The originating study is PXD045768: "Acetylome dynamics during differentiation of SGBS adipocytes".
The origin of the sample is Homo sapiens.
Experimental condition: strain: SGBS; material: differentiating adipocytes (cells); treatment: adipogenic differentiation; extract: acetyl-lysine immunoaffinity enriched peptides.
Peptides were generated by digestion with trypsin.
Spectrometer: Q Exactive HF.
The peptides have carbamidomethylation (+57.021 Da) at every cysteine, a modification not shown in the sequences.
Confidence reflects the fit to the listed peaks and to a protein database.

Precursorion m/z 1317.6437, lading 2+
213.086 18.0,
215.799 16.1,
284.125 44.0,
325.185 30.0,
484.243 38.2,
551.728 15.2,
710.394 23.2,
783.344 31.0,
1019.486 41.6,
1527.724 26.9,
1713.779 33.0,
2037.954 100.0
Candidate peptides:
- LSPDAIPGK[Acetyl]WTSQDSLLGMEFSGR [about even]
Precursor neutral mass: 2633.273 Da
Annotated peaks:
213.086 18.0 int PD,
215.799 16.1 ?,
284.125 44.0 int PDA,
325.185 30.0 int PGK[Acetyl],
484.243 38.2 b5,
551.728 15.2 ?,
710.394 23.2 ?,
783.344 31.0 y7,
1019.486 41.6 y18²⁺,
1527.724 26.9 y14,
1713.779 33.0 y15,
2037.954 100.0 y18